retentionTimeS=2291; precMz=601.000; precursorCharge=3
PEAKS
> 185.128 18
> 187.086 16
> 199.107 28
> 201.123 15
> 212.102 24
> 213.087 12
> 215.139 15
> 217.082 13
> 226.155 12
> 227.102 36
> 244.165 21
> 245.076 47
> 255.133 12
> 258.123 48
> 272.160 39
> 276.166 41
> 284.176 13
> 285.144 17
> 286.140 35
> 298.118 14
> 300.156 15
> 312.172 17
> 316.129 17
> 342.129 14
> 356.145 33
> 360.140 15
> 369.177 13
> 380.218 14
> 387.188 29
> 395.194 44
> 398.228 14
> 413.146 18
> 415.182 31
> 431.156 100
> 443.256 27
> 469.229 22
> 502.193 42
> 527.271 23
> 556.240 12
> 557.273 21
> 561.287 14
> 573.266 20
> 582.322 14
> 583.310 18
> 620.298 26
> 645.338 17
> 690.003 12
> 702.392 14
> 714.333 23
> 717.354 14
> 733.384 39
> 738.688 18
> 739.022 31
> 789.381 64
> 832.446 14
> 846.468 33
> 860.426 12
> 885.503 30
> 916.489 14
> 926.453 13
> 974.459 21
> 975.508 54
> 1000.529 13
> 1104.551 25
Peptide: KLFNAQVDPDQIALTK
P(correct): 60%
Other contenders: none
Precursor neutral mass: 1799.978 Da
Matched peaks: y8 (885.503), y8^2 (443.256), y9 (1000.529), b6 (702.392), b8 (916.489), b11-NH3^2 (620.298)

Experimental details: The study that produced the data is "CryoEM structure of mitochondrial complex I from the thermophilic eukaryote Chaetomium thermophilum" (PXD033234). Sample organism: Thermochaetoides thermophila. Sample details: material: purified mitochondrial complex I. The proteins underwent trypsin digestion. Instrument and fragmentation method: Orbitrap Fusion Lumos, HCD.